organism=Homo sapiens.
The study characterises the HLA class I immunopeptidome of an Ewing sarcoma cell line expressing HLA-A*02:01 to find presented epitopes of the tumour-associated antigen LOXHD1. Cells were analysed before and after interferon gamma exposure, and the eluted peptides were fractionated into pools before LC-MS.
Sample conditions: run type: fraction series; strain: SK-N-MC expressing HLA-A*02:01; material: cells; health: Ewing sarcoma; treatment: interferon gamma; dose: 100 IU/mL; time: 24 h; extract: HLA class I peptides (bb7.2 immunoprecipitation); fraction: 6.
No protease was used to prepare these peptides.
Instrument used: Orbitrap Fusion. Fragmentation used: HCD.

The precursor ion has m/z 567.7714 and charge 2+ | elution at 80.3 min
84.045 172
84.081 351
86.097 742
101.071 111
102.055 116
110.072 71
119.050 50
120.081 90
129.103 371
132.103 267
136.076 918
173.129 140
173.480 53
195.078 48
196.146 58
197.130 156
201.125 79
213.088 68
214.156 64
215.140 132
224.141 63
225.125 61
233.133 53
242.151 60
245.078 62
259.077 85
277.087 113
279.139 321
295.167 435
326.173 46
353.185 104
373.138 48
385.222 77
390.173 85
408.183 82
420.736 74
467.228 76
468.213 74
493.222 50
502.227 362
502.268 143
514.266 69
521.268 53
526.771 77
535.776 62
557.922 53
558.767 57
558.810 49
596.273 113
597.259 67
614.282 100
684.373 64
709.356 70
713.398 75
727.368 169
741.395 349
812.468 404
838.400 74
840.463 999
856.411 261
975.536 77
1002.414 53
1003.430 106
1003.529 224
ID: QLQDELEM[Oxidation]L
P(correct): 99%
Formula: C47H79N11O19S; Calculated mass: 1133.5274 Da; Backbone bonds with an ion: 5 of 8; Species: Homo sapiens; Precursor neutral mass: 1133.528 Da
Fragment matches:
84.045 immonium E-H2O
86.097 immonium L/I
101.071 a1
102.055 immonium E
132.103 y1
214.156 a2
215.140 y2-CH4SO
224.141 b2-H2O
225.125 b2-NH3
242.151 b2
279.139 y2
353.185 b3-NH3
373.138 internal QDE
390.173 y3-H2O
408.183 y3
467.228 b4-H2O
468.213 b4-NH3
521.268 y4
535.776 p-CH4SO^2
558.767 p-H2O^2
596.273 b5-H2O
597.259 b5-NH3
614.282 b5
709.356 b6-H2O
727.368 b6
838.400 b7-H2O
856.411 b7